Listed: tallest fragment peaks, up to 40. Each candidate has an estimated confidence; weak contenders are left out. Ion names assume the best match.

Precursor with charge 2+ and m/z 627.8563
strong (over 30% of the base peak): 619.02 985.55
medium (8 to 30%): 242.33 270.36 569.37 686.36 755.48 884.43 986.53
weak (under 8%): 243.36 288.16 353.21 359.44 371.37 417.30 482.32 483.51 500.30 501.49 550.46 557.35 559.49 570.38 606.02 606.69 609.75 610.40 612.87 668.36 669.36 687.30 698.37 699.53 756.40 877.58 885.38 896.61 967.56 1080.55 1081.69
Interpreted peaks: {"y2+": 288.16, "y5+": 569.37, "y6+": 698.37, "y7+": 755.48, "y8+": 884.43, "y9+": 985.55, "b3+": 371.37, "b4+": 500.30, "b5+": 557.35, "b6+": 686.36, "b3-H2O+": 353.21, "b4-H2O+": 482.32, "b6-H2O+": 668.36, "a2+": 242.33, "precursor-H2O++": 619.02, "b4-H2O+ M+1": 483.51, "b4+ M+1": 501.49, "y5+ M+1": 570.38, "b6+ M+1": 687.30, "y6+ M+1": 699.53, "y7+ M+1": 756.40, "y8+ M+1": 885.38, "y9+ M+1": 986.53}
Suggested sequence: [Carbamidomethyl]-VLTEGEPLALR (confidence 60%) / another sequence or form (confidence 40%)
Measured neutral mass: 1253.698 Da

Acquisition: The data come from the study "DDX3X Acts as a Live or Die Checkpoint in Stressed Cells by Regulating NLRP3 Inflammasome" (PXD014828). The analysed material came from Mus musculus. Digestion protease: trypsin. Which instrument? Q Exactive. Fragment m/z values are accurate only to about 0.5.